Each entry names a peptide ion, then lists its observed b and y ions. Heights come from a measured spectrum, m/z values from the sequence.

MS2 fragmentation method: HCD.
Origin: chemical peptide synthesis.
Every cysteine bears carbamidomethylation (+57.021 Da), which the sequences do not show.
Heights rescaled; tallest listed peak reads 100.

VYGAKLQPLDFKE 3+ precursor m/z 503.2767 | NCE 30
148.060:21 "y1"
263.139:23 "b2"
276.155:29 "y2"
320.160:4 "b3"
326.171:18 "y5(2+)"
374.697:9 "y6(2+)"
391.198:7 "b4"
423.224:43 "y3"
538.251:14 "y4"
559.316:14 "y9(2+)"
594.835:4 "y10(2+)"
623.346:100 "y11(2+)"
651.335:7 "y5"
704.877:71 "y12(2+)"
748.388:80 "y6"
760.435:9 "b7"
876.446:9 "y7"
989.530:12 "y8"

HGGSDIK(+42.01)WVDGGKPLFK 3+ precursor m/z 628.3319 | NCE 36
147.113:28 "y1"
195.088:15 "b2"
294.181:33 "y2"
369.182:12 "b7(2+)"
373.732:3 "y7(2+)"
431.245:5 "y8(2+)"
454.168:46 "b5"
504.318:100 "y4"
567.252:52 "b6"
737.358:90 "b7"
746.456:31 "y7"
861.483:49 "y8"
923.437:24 "b8"
960.551:28 "y9"
1146.631:13 "y10"

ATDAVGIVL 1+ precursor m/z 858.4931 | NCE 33
173.092:8 "b2"
231.170:23 "y2"
288.119:69 "b3"
359.156:100 "b4"
458.225:41 "b5"
515.246:72 "b6"
628.330:39 "b7"
727.398:5 "b8"

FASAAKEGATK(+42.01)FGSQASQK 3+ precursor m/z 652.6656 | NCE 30
147.113:16 "y1"
219.113:36 "b2"
275.171:4 "y2"
306.145:9 "b3"
362.203:18 "y3"
426.714:8 "y8(2+)"
433.241:10 "y4"
511.767:7 "y9(2+)"
552.788:4 "b11(2+)"
561.299:5 "y5"
562.291:4 "y10(2+)"
648.331:18 "y6"
698.349:3 "b14(2+)"
705.357:79 "b7"
754.889:16 "y14(2+)"
762.378:3 "b8"
790.407:27 "y15(2+)"
825.926:19 "y16(2+)"
833.415:4 "b9"
852.421:71 "y8"
869.442:100 "y17(2+)"
904.961:20 "y18(2+)"
905.442:18 "b18(2+)"
934.463:11 "b10"
1022.527:12 "y9"
1104.568:3 "b11"
1123.574:8 "y10"
1194.611:3 "y11"
1251.637:11 "b12"
1380.675:10 "y13"

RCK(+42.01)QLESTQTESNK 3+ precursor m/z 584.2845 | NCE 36
147.113:6 "y1"
244.126:20 "b3(2+)"
261.156:9 "y2"
308.155:28 "b4(2+)"
317.139:8 "b2"
348.188:25 "y3"
364.697:8 "b5(2+)"
477.230:13 "y4"
487.245:42 "b3"
578.278:33 "y5"
615.303:100 "b4"
706.337:13 "y6"
728.387:40 "b5"
807.384:12 "y7"
857.430:27 "b6"
894.416:34 "y8"
944.462:5 "b7"
1023.459:13 "y9"
1045.510:3 "b8"
1136.543:3 "y10"

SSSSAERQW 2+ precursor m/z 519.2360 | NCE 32
175.071:38 "b2"
205.097:13 "y1"
345.172:3 "y5(2+)"
489.257:24 "y3"
618.299:53 "y4"
689.337:68 "y5"
705.316:7 "b7"
776.369:81 "y6"
833.375:11 "b8"
863.401:100 "y7"
950.433:7 "y8"

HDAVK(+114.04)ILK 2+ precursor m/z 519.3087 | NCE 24
147.113:54 "y1"
253.093:86 "b2"
260.197:30 "y2"
324.130:11 "b3"
423.199:18 "b4"
446.256:16 "b7(2+)"
615.419:15 "y4"
665.337:20 "b5"
714.487:12 "y5"
778.421:43 "b6"
785.524:84 "y6"
891.505:56 "b7"
900.551:100 "y7"

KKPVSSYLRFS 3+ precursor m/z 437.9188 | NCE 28
106.050:6 "y1"
129.102:11 "b2(2+)"
227.163:2 "b4(2+)"
253.118:3 "y2"
257.197:4 "b2"
261.655:3 "y4(2+)"
270.679:1 "b5(2+)"
314.195:3 "b6(2+)"
343.187:18 "y5(2+)"
386.703:5 "y6(2+)"
395.727:3 "b7(2+)"
409.219:33 "y3"
430.219:1 "y7(2+)"
453.318:7 "b4"
522.303:100 "y4"
528.280:5 "y9(2+)"
530.319:2 "b9(2+)"
540.350:5 "b5"
592.327:12 "y10(2+)"
603.853:2 "b10(2+)"
627.382:7 "b6"
685.367:49 "y5"
772.399:33 "y6"
790.446:3 "b7"
859.431:13 "y7"

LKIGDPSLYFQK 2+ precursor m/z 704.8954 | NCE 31
147.113:9 "y1"
242.186:54 "b2"
275.171:7 "y2"
355.270:25 "b3"
412.292:2 "b4"
422.240:20 "y3"
527.319:24 "b5"
585.303:18 "y4"
648.353:26 "y11(2+)"
698.387:6 "y5"
711.404:3 "b7"
785.419:4 "y6"
824.488:4 "b8"
882.472:100 "y7"
987.551:7 "b9"
997.499:9 "y8"
1054.520:54 "y9"
1134.619:5 "b10"
1167.604:69 "y10"
1262.678:2 "b11"

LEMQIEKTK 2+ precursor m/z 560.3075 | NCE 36
147.113:12 "y1"
243.134:100 "b2"
248.160:25 "y2"
373.724:3 "y6(2+)"
374.174:6 "b3"
376.255:34 "y3"
439.244:14 "y7(2+)"
502.233:20 "b4"
503.766:8 "y8(2+)"
505.298:40 "y4"
615.317:2 "b5"
618.382:56 "y5"
746.441:28 "y6"
877.481:68 "y7"
973.502:1 "b8"
1006.524:22 "y8"

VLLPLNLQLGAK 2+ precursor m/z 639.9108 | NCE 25
213.160:89 "b2"
275.171:2 "y3"
326.244:24 "b3"
388.255:2 "y4"
477.293:100 "y9(2+)"
516.314:2 "y5"
533.835:62 "y10(2+)"
629.398:2 "y6"
743.441:6 "y7"
856.525:3 "y8"
953.578:73 "y9"
1066.662:10 "y10"